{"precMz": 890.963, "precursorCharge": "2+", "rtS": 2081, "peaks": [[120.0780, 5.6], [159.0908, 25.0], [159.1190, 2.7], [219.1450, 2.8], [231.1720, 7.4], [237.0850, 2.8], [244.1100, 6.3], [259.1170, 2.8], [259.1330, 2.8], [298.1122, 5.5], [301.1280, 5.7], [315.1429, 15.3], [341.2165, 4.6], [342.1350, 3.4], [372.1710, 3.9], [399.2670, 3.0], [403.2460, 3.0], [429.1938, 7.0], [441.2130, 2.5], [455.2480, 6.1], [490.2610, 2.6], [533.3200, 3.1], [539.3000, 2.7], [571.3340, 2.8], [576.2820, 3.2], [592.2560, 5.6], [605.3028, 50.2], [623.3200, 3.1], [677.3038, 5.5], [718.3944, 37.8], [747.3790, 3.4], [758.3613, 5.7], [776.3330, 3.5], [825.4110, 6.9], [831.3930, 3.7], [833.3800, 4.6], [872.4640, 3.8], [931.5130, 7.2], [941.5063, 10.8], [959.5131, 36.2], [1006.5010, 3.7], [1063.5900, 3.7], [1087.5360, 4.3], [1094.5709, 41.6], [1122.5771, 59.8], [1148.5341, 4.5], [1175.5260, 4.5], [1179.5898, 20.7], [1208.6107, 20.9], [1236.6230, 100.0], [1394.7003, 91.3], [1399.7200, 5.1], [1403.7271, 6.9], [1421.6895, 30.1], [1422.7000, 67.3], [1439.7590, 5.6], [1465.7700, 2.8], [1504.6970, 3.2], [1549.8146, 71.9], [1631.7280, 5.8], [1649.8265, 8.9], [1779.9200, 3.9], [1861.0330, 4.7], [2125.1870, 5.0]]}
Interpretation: FVRSDLGPSYGGWQVL
Estimated confidence: fairly high, 90%
Modified residues: none; Chemical formula: C83H121N21O23; Calculated monoisotopic mass: 1779.8944 Da; Bond coverage: 12 of 15; From protein: Protein-glutamine gamma-glutamyltransferase E (TGM3, Q08188); Order not shown by the fragments: F1-R3, S4-D5
Peak assignments:
- 1236.6230: b12
- 1394.7003: a13
- 1422.7000: b13
- 1122.5771: b10
- 605.3028: b5
- 1094.5709: a10
- 718.3944: b6
- 959.5131: b9
- 159.0908: imm. W
- 1208.6107: a12
- 1179.5898: b11
- 315.1429: WQ internal
- 941.5063: b9-H2O
- 1649.8265: b15
- 231.1720: y2
- 931.5130: a9
- 429.1938: GGWQ internal
- 825.4110: b15^2
- 244.1100: GW internal
- 758.3613: b7-NH3
- 301.1280: GGW internal
- 120.0780: imm. F
- 341.2165: y3-H2O
- 372.1710: GWQ internal
- 872.4640: b8
- 1006.5010: y9
- 403.2460: b3
- 219.1450: a2

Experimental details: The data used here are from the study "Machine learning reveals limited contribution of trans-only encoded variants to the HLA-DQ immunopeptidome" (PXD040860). Organism of origin: Homo sapiens. The workflow contained no protease digestion step. Acquisition instrument: TripleTOF 5600.